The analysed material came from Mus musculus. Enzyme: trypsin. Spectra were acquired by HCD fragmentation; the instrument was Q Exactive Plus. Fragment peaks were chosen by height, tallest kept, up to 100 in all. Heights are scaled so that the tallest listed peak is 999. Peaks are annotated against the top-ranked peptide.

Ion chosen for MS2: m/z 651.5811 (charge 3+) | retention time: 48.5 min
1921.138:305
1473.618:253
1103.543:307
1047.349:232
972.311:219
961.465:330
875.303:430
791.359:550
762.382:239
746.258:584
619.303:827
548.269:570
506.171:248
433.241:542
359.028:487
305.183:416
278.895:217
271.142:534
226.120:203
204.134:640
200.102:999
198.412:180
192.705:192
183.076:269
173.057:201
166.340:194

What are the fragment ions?
mz,ion
173.057,int. DG
204.134,y2
305.183,y3
433.241,y5
548.269,y6
619.303,y7
746.258,b6
791.359,y9
875.303,b7
972.311,b8-H2O
1047.349,b9

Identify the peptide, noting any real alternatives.
ERDDDDEDGDGDADGATGK
Estimated confidence: 0.99